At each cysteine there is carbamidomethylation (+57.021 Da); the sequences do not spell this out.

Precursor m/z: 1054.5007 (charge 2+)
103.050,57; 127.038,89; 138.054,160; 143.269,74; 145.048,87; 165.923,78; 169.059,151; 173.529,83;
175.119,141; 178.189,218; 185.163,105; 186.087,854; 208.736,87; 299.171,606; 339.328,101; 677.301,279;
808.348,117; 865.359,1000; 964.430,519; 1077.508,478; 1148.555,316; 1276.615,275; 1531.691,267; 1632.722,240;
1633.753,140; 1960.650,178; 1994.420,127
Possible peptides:
  GQLITGM[+15.9949]DQALVGMCVNER: confident
Molecular formula: C85H146N26O30S3
Error: +0.4 ppm
Intensity explained: 73%
Bond coverage: 10 of 18
What each peak is:
- y1 +R, 175.119
- y5, 677.301
- y6 +M, 808.348
- y7 +G, 865.359
- y8 +V, 964.430
- y9 +L, 1077.508
- y10 +A, 1148.555
- y11 +Q, 1276.615
- b2 +GQ, 186.087
- b3 +L, 299.171
- y14-CH4SO, 1531.691
- b2-NH3, 169.059

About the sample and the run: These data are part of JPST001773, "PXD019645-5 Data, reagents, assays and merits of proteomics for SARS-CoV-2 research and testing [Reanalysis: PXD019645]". Deep-scale proteomes of cell line models used in SARS-CoV-2 research (Calu-3, Caco-2, ACE2-transfected A549, Vero E6) and proteome changes upon viral infection of Vero E6 cells, reanalysed here. The digestion used trypsin. Instrument: Orbitrap Fusion Lumos.